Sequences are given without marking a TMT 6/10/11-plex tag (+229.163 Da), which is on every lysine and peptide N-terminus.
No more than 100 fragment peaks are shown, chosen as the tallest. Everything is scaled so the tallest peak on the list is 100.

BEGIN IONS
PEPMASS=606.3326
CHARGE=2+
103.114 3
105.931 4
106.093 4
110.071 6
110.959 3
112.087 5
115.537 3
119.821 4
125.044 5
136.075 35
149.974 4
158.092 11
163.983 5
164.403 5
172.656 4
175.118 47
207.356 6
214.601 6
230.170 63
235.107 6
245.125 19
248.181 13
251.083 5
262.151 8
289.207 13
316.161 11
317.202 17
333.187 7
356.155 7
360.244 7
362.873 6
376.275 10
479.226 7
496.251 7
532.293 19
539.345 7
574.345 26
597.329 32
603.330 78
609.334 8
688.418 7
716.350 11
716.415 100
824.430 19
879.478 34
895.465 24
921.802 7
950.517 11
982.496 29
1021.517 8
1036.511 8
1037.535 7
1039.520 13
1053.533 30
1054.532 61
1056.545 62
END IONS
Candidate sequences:
#1 SAGSALYASR	99%
Modified residues: only the fixed ones
Molecular formula: C49[13C]4H87N14[15N]O17
Protein match: GDP-mannose pyrophosphorylase A (GMPPA, A0A8I3Q9B9)
Position in protein: 255-264
Taxon: Canis lupus
Measured neutral mass: 1210.651 Da
Stretches of unproven order: G3-S4
Assignments:
b6	716.42
b5	603.33
whole tag	230.17
y1	175.12
Imm-Y	136.08
b7	879.48
prec-H2O^2	597.33
y9	895.47
y8	824.43
b4	532.29
y2-NH3	245.13
b1	317.20
a1	289.21
b8	950.52
y1-NH3	158.09
y3-NH3	316.16
y5	609.33
y2	262.15
a6	688.42
y4-NH3	479.23
y3	333.19
y4	496.25
a2	360.24
YA internal	235.11
Imm-R-NH3	112.09

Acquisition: Source organism: Canis lupus familiaris. Recorded for this sample: strain: MDCK-II. The protein sample was treated with trypsin for digestion. The instrument in this experiment was Orbitrap Fusion Lumos.